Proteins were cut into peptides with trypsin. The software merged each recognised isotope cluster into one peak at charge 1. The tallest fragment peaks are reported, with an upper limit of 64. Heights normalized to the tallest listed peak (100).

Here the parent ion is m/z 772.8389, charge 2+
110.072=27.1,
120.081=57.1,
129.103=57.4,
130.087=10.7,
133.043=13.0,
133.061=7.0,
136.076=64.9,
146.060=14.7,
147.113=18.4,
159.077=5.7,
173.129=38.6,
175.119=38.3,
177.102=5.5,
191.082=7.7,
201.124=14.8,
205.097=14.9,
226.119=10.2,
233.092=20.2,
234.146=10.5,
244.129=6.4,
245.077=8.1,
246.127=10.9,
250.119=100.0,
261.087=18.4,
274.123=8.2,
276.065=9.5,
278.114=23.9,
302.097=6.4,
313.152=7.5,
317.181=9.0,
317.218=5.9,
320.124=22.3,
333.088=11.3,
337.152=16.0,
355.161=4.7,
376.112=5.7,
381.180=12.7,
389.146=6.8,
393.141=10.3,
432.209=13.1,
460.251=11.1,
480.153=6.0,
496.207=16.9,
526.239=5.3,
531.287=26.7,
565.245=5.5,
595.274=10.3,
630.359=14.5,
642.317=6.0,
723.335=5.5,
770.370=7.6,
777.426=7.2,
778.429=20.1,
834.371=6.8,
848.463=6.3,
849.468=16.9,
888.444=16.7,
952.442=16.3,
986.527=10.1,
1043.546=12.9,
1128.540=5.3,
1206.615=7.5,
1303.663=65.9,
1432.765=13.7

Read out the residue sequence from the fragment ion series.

The uncharged mass of the precursor at m/z 772.8389 (2+) is 1543.663 Da.

y-ion ladder, read starting at the C-terminus, from H2O plus a proton (19.018):
y1 147.113: +128.095 = K
y2 234.146: +87.033 = S
y3 381.180: +147.034 = M(+15.99)
y4 496.207: +115.027 = D
y5 595.274: +99.067 = V
y6 723.335: +128.061 = Q
y8 952.442: +229.107 = a mass that would fit Q + T
Beyond the last y ion, up to the whole peptide (MH+): 592.23 = an open gap

Here is the b series, read from the N-terminus and starting from a proton (1.007):
b2 205.097: +204.090 = a mass that would fit F + G
b3 320.124: +115.027 = D
b4 480.153: +160.029 = C(+57.02)

b 480.153 plus y 952.442 differs from the neutral mass plus two protons by 113.08 = L/I

These singly charged ions give only part of the sequence: <gap 204.090>DC(+57.02)L<gap 229.107>QVDM(+15.99)SK. L stands for leucine or isoleucine, which have the same mass.

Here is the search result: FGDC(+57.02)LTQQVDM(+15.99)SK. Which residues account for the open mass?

Gap 204.090 -> FG (204.090)
Gap 229.107 -> TQ (229.106)
The whole peptide comes to 1543.665 Da, against 1543.663 measured.

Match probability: 0.99
Assigned peaks: y1-H2O (129.103), imm. F (120.081), b3 (320.124), y1 (147.113), y4 (496.207), y8-CH4SO (888.444), y8 (952.442), b2 (205.097), y4-CH4SO (432.209), imm. C(cam) (133.043), y3 (381.180), y1-NH3 (130.087), y2 (234.146), y5 (595.274), y3-CH4SO (317.181), y7-NH3 (834.371), b4 (480.153), y6 (723.335), a2 (177.102)